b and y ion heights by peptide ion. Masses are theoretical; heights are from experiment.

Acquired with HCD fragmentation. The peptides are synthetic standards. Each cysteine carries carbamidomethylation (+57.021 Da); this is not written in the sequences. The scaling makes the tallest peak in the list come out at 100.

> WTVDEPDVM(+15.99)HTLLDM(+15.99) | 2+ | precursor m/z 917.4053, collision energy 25
1203.538;100.0 [y10]
281.080;55.0 [y2]
288.134;45.0 [b2]
631.272;36.0 [b5]
502.230;29.0 [b4]
394.164;28.0 [y3]
166.053;25.0 [y1]
1447.608;25.0 [y12]
834.882;18.0 [b14²⁺]
602.273;16.0 [y10²⁺]
773.842;16.0 [y13²⁺]
892.390;16.0 [y7]
1546.676;16.0 [y13]
1332.581;15.0 [y11]
1553.730;15.0 [b13]
745.355;12.0 [y6]
1440.646;10.0 [b12]
777.369;9.0 [b13²⁺]
991.459;9.0 [y8]
824.366;8.0 [y14²⁺]
507.248;5.0 [y4]
720.827;5.0 [b12²⁺]
666.794;4.0 [y11²⁺]
387.203;3.0 [b3]
608.296;3.0 [y5]
664.285;3.0 [b11²⁺]
843.352;3.0 [b7]
942.420;3.0 [b8]

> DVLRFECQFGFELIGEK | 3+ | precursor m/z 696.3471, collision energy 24
892.477;100.0 [y8]
936.969;38.0 [y15²⁺]
1048.488;38.0 [b8]
1039.546;37.0 [y9]
688.388;26.0 [y6]
760.399;26.0 [b6]
333.177;23.0 [y3]
835.456;22.0 [y7]
215.103;21.0 [b2]
598.282;20.0 [b9²⁺]
524.748;18.0 [b8²⁺]
559.345;13.0 [y5]
880.427;12.0 [y14²⁺]
920.429;12.0 [b7]
520.277;11.0 [y9²⁺]
446.261;10.0 [y4]
460.718;10.0 [b7²⁺]
484.288;9.0 [b4]
626.793;9.0 [b10²⁺]
147.113;7.0 [y1]
418.232;7.0 [y7²⁺]
764.848;7.0 [b12²⁺]
1252.578;7.0 [b10]
631.356;6.0 [b5]
664.321;6.0 [y11²⁺]
1195.556;6.0 [b9]
700.327;5.0 [b11²⁺]
1167.604;4.0 [y10]
328.187;3.0 [b3]
380.703;3.0 [b6²⁺]
446.742;3.0 [y8²⁺]
821.390;3.0 [b13²⁺]

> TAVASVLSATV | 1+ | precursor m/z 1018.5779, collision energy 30
430.230;100.0 [b5]
529.298;100.0 [b6]
272.160;86.9 [b3]
343.198;68.4 [b4]
642.382;52.6 [b7]
729.414;36.8 [b8]
173.092;34.2 [b2]
219.134;13.2 [y2]

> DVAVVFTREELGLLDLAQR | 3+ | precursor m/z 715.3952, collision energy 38
286.140;100.0 [b3]
215.103;91.0 [b2]
880.489;86.0 [y15²⁺]
487.299;78.0 [y4]
965.541;56.0 [y17²⁺]
830.954;52.0 [y14²⁺]
715.410;42.0 [y6]
602.326;41.0 [y5]
930.023;34.0 [y16²⁺]
885.515;29.0 [y8]
175.119;27.0 [y1]
385.208;22.0 [b4]
374.215;15.0 [y3]
757.420;12.0 [y13²⁺]
998.599;12.0 [y9]
1316.684;12.0 [b12]
1146.579;11.0 [b10]
828.494;8.0 [y7]
1256.684;8.0 [y11]
303.178;7.0 [y2]
706.896;6.0 [y12²⁺]
1127.642;5.0 [y10]
732.393;3.0 [b7]
1429.769;3.0 [b13]
484.277;2.0 [b5]
888.494;2.0 [b8]
921.504;2.0 [b17²⁺]
1259.663;1.0 [b11]

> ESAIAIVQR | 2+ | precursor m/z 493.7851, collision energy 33
586.367;100.0 [y5]
515.330;38.0 [y4]
402.246;27.0 [y3]
699.451;22.0 [y6]
770.488;14.0 [y7]
288.119;13.0 [b3]
175.119;12.0 [y1]
303.178;6.0 [y2]
217.082;4.0 [b2]
857.520;3.0 [y8]
401.203;1.0 [b4]

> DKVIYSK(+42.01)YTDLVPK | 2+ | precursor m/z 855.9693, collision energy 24
244.166;100.0 [y2]
1467.809;71.0 [y12]
1255.657;65.0 [y10]
1368.741;44.0 [y11]
1092.594;26.0 [y9]
456.282;22.0 [b4]
343.198;20.0 [b3]
244.129;13.0 [b2]
619.345;12.0 [b5]
835.456;11.0 [y7]
343.234;7.0 [y3]
1005.562;7.0 [y8]
798.456;6.0 [y13²⁺]
876.483;6.0 [b7]
672.393;5.0 [y6]
1039.546;5.0 [b8]
628.332;4.0 [y10²⁺]
1140.594;4.0 [b9]
147.113;3.0 [y1]
571.345;3.0 [y5]
684.874;2.0 [y11²⁺]
706.377;2.0 [b6]
520.277;1.0 [b8²⁺]

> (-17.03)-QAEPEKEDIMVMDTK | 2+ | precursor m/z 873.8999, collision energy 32
248.160;100.0 [y2]
718.344;48.0 [y12²⁺]
494.228;43.0 [y4]
363.187;32.0 [y3]
147.113;30.0 [y1]
1081.490;27.0 [y9]
910.379;24.0 [b8]
724.337;19.0 [y6]
952.448;18.0 [y8]
593.296;17.0 [y5]
837.421;16.0 [y7]
605.296;14.0 [y10²⁺]
1209.585;14.0 [y10]
800.847;13.0 [b14²⁺]
1023.463;13.0 [b9]
795.352;12.0 [b7]
1154.503;9.0 [b10]
1499.639;9.0 [b13]
1253.572;8.0 [b11]
183.076;6.0 [b2]
1435.681;6.0 [y12]
312.119;4.0 [b3]
409.172;4.0 [b4]
538.214;4.0 [b5]
1338.628;4.0 [y11]
782.865;2.0 [y13²⁺]

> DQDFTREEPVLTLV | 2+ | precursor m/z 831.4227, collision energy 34
559.741;100.0 [b9²⁺]
1021.422;87.0 [b8]
231.170;70.0 [y2]
1217.543;67.0 [b10]
244.093;46.0 [b2]
609.275;37.0 [b10²⁺]
359.120;31.0 [b3]
511.215;30.0 [b8²⁺]
1330.627;27.0 [b11]
716.341;25.0 [b12²⁺]
665.817;15.0 [b11²⁺]
332.218;12.0 [y3]
892.380;11.0 [b7]
763.337;9.0 [b6]
445.302;6.0 [y4]
641.423;6.0 [y6]
1431.675;6.0 [b12]
506.188;5.0 [b4]
1118.475;4.0 [b9]
118.086;3.0 [y1]
446.693;3.0 [b7²⁺]
607.236;3.0 [b5]
1156.657;2.0 [y10]